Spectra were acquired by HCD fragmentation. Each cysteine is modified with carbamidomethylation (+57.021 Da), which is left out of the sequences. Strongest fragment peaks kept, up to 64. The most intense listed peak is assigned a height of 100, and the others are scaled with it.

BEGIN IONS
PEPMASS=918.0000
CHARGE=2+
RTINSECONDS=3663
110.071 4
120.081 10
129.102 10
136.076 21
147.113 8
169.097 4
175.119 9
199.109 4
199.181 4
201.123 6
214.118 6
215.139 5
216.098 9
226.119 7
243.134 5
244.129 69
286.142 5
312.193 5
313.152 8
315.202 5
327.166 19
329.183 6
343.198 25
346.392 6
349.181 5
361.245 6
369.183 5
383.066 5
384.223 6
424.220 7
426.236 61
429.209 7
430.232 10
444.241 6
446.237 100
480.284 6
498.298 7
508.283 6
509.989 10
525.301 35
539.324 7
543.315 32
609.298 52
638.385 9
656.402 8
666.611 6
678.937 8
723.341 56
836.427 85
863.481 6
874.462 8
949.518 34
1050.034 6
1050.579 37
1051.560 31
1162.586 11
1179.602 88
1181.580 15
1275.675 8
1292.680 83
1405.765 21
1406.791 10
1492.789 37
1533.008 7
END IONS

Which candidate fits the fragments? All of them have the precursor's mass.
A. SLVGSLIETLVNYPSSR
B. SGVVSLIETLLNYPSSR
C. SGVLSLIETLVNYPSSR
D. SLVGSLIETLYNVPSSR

Option B, SGVVSLIETLLNYPSSR. Count the b and y ions that match: 7 for A, 16 for B, 7 for C and 5 for D.

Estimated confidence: 99%
Assigned peaks: 175.12 y(1) | 349.18 y(3) | 446.24 y(4) | 609.30 y(5) | 723.34 y(6) | 836.43 y(7) | 949.52 y(8) | 1179.60 y(10) | 1292.68 y(11) | 1405.77 y(12) | 1492.79 y(13) | 244.13 b(3) | 343.20 b(4) | 430.23 b(5) | 543.32 b(6) | 656.40 b(7) | 429.21 y(4)-NH3 | 1162.59 y(10)-NH3 | 1275.68 y(11)-NH3 | 226.12 b(3)-H2O | 525.30 b(6)-H2O | 638.39 b(7)-H2O | 315.20 a(4) | 201.12 internal-SL | 215.14 internal-TL | 243.13 internal-IE | 136.08 imm Y